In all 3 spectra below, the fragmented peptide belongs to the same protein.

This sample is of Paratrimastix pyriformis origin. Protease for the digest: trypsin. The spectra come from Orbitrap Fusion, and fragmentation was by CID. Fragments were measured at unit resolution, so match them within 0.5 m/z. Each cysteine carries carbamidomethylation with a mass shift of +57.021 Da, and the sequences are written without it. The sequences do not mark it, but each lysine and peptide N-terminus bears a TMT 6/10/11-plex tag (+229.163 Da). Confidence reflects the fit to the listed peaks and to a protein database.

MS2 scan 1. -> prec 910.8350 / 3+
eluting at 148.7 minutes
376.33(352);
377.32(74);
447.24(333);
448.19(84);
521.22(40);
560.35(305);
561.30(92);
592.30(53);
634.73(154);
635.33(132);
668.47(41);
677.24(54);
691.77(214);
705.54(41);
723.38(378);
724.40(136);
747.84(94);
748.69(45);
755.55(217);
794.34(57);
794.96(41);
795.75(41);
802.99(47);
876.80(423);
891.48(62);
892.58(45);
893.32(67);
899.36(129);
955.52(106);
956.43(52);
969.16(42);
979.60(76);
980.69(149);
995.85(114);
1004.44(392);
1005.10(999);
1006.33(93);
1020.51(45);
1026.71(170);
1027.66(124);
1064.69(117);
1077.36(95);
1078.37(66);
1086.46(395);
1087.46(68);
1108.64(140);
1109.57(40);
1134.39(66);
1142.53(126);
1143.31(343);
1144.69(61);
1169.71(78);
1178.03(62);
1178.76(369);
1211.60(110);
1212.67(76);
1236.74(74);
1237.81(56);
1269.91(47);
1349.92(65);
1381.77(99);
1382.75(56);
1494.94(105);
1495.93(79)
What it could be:
#1 QYAYSLAGQGLLQEANAYLAK	99%
Annotation:
376.33(352) = y1;
377.32(74) = y1 M+1;
447.24(333) = y2;
448.19(84) = y2 M+1;
521.22(40) = b2;
560.35(305) = y3;
561.30(92) = y3 M+1;
592.30(53) = b3;
634.73(154) = b10^2+;
635.33(132) = ?;
668.47(41) = ?;
677.24(54) = ?;
691.77(214) = b11^2+;
705.54(41) = y4-H2O;
723.38(378) = y4;
724.40(136) = y4 M+1;
747.84(94) = b12^2+;
748.69(45) = ?;
755.55(217) = b4;
794.34(57) = y5;
794.96(41) = ?;
795.75(41) = ?;
802.99(47) = b13-H2O^2+;
876.80(423) = b14^2+;
891.48(62) = y6-NH3;
892.58(45) = y6-NH3 M+1;
893.32(67) = ?;
899.36(129) = ?;
955.52(106) = b6;
956.43(52) = b6 M+1;
969.16(42) = b16^2+;
979.60(76) = y7;
980.69(149) = ?;
995.85(114) = b17-H2O^2+;
1004.44(392) = b17^2+;
1005.10(999) = ?;
1006.33(93) = ?;
1020.51(45) = ?;
1026.71(170) = b7;
1027.66(124) = b7 M+1;
1064.69(117) = ?;
1077.36(95) = b18-H2O^2+;
1078.37(66) = ?;
1086.46(395) = b18^2+;
1087.46(68) = ?;
1108.64(140) = y8;
1109.57(40) = y8 M+1;
1134.39(66) = ?;
1142.53(126) = b19^2+;
1143.31(343) = ?;
1144.69(61) = ?;
1169.71(78) = ?;
1178.03(62) = ?;
1178.76(369) = ?;
1211.60(110) = b9;
1212.67(76) = b9 M+1;
1236.74(74) = y9;
1237.81(56) = y9 M+1;
1269.91(47) = ?;
1349.92(65) = y10;
1381.77(99) = b11;
1382.75(56) = b11 M+1;
1494.94(105) = b12;
1495.93(79) = b12 M+1

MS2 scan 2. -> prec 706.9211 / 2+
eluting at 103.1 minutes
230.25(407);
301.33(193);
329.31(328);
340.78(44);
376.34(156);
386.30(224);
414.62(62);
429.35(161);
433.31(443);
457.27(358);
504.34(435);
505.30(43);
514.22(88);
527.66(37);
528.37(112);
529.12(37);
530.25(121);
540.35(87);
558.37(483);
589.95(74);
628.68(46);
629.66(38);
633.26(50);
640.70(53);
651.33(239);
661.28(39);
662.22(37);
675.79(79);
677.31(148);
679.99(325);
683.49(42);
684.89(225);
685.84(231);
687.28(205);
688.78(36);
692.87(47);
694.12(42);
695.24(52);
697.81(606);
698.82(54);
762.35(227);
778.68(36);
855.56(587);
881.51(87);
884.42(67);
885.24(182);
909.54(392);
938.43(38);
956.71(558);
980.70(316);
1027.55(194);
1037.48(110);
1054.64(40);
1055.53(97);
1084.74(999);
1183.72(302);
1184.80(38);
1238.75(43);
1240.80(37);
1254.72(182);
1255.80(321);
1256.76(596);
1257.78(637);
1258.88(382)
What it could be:
#1 VGATFGFAGK	99%
Annotation:
230.25(407) = ?;
301.33(193) = a1;
329.31(328) = b1;
340.78(44) = ?;
376.34(156) = y1;
386.30(224) = b2;
414.62(62) = ?;
429.35(161) = a3;
433.31(443) = y2;
457.27(358) = b3;
504.34(435) = y3;
505.30(43) = y3 M+1;
514.22(88) = y8^2+;
527.66(37) = ?;
528.37(112) = ?;
529.12(37) = ?;
530.25(121) = ?;
540.35(87) = b4-H2O;
558.37(483) = b4;
589.95(74) = ?;
628.68(46) = ?;
629.66(38) = ?;
633.26(50) = ?;
640.70(53) = ?;
651.33(239) = y4;
661.28(39) = ?;
662.22(37) = ?;
675.79(79) = ?;
677.31(148) = ?;
679.99(325) = ?;
683.49(42) = ?;
684.89(225) = ?;
685.84(231) = ?;
687.28(205) = ?;
688.78(36) = ?;
692.87(47) = ?;
694.12(42) = ?;
695.24(52) = ?;
697.81(606) = precursor-H2O^2+;
698.82(54) = ?;
762.35(227) = b6;
778.68(36) = ?;
855.56(587) = y6;
881.51(87) = a7;
884.42(67) = ?;
885.24(182) = ?;
909.54(392) = b7;
938.43(38) = ?;
956.71(558) = y7;
980.70(316) = b8;
1027.55(194) = y8;
1037.48(110) = b9;
1054.64(40) = ?;
1055.53(97) = ?;
1084.74(999) = y9;
1183.72(302) = ?;
1184.80(38) = ?;
1238.75(43) = ?;
1240.80(37) = ?;
1254.72(182) = ?;
1255.80(321) = ?;
1256.76(596) = ?;
1257.78(637) = ?;
1258.88(382) = ?

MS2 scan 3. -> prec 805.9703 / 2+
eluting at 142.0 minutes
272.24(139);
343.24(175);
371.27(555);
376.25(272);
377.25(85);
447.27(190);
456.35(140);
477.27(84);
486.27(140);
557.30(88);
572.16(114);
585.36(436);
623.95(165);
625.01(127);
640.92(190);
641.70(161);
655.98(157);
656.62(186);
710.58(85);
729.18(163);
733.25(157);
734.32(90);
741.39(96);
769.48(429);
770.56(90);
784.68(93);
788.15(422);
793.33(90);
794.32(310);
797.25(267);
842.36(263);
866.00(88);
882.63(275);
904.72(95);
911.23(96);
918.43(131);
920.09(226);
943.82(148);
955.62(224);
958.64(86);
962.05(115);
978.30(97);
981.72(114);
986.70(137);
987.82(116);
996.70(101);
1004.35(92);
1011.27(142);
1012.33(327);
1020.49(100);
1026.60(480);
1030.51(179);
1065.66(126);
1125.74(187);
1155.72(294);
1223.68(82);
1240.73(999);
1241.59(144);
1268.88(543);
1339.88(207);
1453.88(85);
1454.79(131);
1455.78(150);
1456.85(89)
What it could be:
#1 LLEAILNEDVPR	99%
Annotation:
272.24(139) = y2;
343.24(175) = b1;
371.27(555) = y3;
376.25(272) = ?;
377.25(85) = ?;
447.27(190) = ?;
456.35(140) = b2;
477.27(84) = ?;
486.27(140) = y4;
557.30(88) = a3;
572.16(114) = ?;
585.36(436) = b3;
623.95(165) = ?;
625.01(127) = ?;
640.92(190) = ?;
641.70(161) = ?;
655.98(157) = ?;
656.62(186) = b4;
710.58(85) = ?;
729.18(163) = y6;
733.25(157) = ?;
734.32(90) = ?;
741.39(96) = ?;
769.48(429) = b5;
770.56(90) = b5 M+1;
784.68(93) = ?;
788.15(422) = ?;
793.33(90) = ?;
794.32(310) = ?;
797.25(267) = precursor-H2O^2+;
842.36(263) = y7;
866.00(88) = ?;
882.63(275) = b6;
904.72(95) = ?;
911.23(96) = ?;
918.43(131) = ?;
920.09(226) = ?;
943.82(148) = ?;
955.62(224) = y8;
958.64(86) = ?;
962.05(115) = ?;
978.30(97) = ?;
981.72(114) = ?;
986.70(137) = ?;
987.82(116) = ?;
996.70(101) = b7;
1004.35(92) = ?;
1011.27(142) = ?;
1012.33(327) = ?;
1020.49(100) = ?;
1026.60(480) = y9;
1030.51(179) = ?;
1065.66(126) = ?;
1125.74(187) = b8;
1155.72(294) = y10;
1223.68(82) = b9-NH3;
1240.73(999) = b9;
1241.59(144) = b9 M+1;
1268.88(543) = y11;
1339.88(207) = b10;
1453.88(85) = ?;
1454.79(131) = ?;
1455.78(150) = ?;
1456.85(89) = ?

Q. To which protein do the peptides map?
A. Sec16 Sec23-binding domain-containing protein (PAPYR_5208, A0ABQ8ULS4).

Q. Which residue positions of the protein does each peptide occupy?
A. VGATFGFAGK (366-375), LLEAILNEDVPR (622-633), QYAYSLAGQGLLQEANAYLAK (814-834).

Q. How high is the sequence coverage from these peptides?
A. 43 of 1128 residues covered (4%).